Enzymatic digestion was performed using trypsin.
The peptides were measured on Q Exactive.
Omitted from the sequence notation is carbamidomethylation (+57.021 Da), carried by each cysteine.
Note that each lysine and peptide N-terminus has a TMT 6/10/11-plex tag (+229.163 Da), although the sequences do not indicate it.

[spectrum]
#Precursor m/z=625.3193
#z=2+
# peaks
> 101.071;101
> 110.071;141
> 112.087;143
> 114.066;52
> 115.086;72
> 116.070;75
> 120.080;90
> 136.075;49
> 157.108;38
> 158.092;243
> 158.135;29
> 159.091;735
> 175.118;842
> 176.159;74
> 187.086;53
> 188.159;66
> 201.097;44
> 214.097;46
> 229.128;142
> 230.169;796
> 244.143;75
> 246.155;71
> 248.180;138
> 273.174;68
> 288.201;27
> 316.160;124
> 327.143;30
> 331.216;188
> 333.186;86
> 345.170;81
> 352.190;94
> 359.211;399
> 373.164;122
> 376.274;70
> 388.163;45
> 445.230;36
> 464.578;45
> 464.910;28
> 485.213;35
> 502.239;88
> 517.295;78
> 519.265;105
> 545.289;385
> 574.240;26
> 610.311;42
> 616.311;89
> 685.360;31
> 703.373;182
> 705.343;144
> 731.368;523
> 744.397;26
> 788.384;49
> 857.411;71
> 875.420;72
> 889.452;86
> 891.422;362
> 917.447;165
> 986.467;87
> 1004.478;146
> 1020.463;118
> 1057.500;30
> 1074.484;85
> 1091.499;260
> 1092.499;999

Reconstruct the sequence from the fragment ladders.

Precursor m/z 625.3193, charge 2+, neutral mass 1248.624 Da.

From a start of water plus a proton (19.018), the y ions read from the C-terminal end:
y1 175.118: +156.100 = R
y2 246.155: +71.037 = A
y3 333.186: +87.031 = S
y4 519.265: +186.079 = W
y5 705.343: +186.078 = W
y6 891.422: +186.079 = W
Last y -> MH+ (whole peptide): 358.21 = E with the terminal +229.16

Take a proton (1.007) as the start and read the b series from the N-terminus:
b1 359.211: +358.204 = E with the terminal +229.16
b2 545.289: +186.078 = W
b3 731.368: +186.079 = W
b4 917.447: +186.079 = W
b5 1004.478: +87.031 = S
Mass difference, last b ion to MH+ minus H2O: 227.14 = a gap that may be A + R, or L/I + N, or Q + V (this step gives no order)

Answer: the peptide is EWWWSAR, with calculated mass 1248.624 Da.

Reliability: 99%
Assignments: 112.087: Imm-R-NH3 | 157.108: y_1-H2O | 158.092: y_1-NH3 | 159.091: Imm-W | 175.118: y_1 | 229.128: y_2-NH3 | 230.169: cleaved tag | 246.155: y_2 | 316.160: y_3-NH3 | 331.216: a_1 | 333.186: y_3 | 345.170: internal WW-CO | 359.211: b_1 | 373.164: internal WW | 502.239: y_4-NH3 | 517.295: a_2 | 519.265: y_4 | 545.289: b_2 | 616.311: precursor-H2O(2+) | 703.373: a_3 | 705.343: y_5 | 731.368: b_3 | 889.452: a_4 | 891.422: y_6 | 917.447: b_4 | 986.467: b_5-H2O | 1004.478: b_5 | 1057.500: b_6-H2O